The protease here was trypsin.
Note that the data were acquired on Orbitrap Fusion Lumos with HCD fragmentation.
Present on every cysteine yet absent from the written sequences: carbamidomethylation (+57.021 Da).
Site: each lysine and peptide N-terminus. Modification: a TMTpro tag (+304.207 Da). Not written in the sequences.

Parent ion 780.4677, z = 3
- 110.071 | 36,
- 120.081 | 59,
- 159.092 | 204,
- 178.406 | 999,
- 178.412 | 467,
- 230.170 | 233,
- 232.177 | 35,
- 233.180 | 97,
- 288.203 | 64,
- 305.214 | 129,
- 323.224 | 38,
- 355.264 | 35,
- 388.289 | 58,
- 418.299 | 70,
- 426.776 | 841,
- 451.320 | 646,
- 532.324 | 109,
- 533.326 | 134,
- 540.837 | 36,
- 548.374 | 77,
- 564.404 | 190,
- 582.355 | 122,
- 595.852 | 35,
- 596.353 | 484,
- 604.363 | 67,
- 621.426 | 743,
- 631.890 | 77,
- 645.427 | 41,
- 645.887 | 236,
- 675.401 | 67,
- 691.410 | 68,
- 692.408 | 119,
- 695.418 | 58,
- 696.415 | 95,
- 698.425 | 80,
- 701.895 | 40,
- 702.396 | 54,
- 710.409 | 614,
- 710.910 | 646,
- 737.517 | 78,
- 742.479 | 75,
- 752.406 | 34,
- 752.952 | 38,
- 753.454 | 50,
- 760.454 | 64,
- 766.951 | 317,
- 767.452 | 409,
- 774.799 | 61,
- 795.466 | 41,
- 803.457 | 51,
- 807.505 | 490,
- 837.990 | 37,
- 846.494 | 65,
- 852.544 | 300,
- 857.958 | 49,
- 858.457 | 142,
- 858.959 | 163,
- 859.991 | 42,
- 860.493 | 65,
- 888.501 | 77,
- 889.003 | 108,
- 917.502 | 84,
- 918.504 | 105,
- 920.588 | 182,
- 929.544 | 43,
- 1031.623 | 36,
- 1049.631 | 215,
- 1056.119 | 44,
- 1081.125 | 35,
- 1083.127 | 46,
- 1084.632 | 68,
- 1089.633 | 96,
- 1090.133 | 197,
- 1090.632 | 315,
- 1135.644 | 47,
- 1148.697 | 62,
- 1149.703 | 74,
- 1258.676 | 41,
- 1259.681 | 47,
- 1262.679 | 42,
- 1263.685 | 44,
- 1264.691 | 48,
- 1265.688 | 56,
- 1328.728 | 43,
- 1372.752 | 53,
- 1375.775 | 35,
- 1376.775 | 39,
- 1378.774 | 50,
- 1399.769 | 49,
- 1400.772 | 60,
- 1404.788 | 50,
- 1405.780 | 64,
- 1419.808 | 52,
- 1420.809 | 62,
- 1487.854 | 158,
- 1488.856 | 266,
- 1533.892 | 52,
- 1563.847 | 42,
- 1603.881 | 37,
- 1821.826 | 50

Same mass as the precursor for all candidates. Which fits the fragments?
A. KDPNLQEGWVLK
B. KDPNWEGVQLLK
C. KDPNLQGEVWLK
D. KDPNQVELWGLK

KDPNQVELWGLK, option D.

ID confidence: 99%
What each peak is: 159.09 is immonium W; 305.21 is whole tag; 426.78 is b2(2+); 451.32 is y1; 532.32 is b4(2+); 564.40 is y2; 596.35 is b5(2+); 621.43 is y3; 645.89 is b6(2+); 701.90 is b7-NH3(2+); 702.40 is b7-NH3(2+)+i; 710.41 is b7(2+); 710.91 is b7(2+)+i; 737.52 is b1; 766.95 is b8(2+); 767.45 is b8(2+)+i; 774.80 is precursor-NH3(3+); 807.51 is y4; 852.54 is b2; 859.99 is b9(2+); 860.49 is b9(2+)+i; 888.50 is b10(2+); 889.00 is b10(2+)+i; 920.59 is y5; 1031.62 is y6-H2O; 1049.63 is y6; 1148.70 is y7; 1149.70 is y7+i; 1419.81 is b7; 1420.81 is b7+i; 1487.85 is y10; 1488.86 is y10+i